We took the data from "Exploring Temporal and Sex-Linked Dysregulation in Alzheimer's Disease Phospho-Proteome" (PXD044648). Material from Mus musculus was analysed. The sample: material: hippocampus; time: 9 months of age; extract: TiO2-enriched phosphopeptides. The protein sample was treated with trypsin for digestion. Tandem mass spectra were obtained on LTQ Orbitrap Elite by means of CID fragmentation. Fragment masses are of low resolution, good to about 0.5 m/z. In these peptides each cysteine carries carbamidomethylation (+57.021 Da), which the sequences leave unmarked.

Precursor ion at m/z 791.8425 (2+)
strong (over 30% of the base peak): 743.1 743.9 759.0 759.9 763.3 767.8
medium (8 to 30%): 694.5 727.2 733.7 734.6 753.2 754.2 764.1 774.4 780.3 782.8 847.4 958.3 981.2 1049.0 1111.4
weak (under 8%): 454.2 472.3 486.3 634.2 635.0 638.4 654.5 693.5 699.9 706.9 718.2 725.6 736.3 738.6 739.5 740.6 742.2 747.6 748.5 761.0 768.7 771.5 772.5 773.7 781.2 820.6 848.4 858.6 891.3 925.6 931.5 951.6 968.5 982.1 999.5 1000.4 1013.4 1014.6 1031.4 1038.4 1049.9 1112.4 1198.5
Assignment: SPSLSPS(ph)PPS(ph)PIEK (0.70) / SPSLS(ph)PSPPS(ph)PIEK (0.20)
Annotation (best match):
ion	m/z
b5-H2O	454.2
b5	472.3
y4	486.3
b7-H3PO4	638.4
b7-H2O	718.2
b7	736.3
precursor-H3PO4^2	743.1
precursor-H2O^2	782.8
y7	847.4
y7 13C	848.4
b10-H3PO4	999.5
y9-H3PO4	1013.4
y9	1111.4
y9 13C	1112.4
y10	1198.5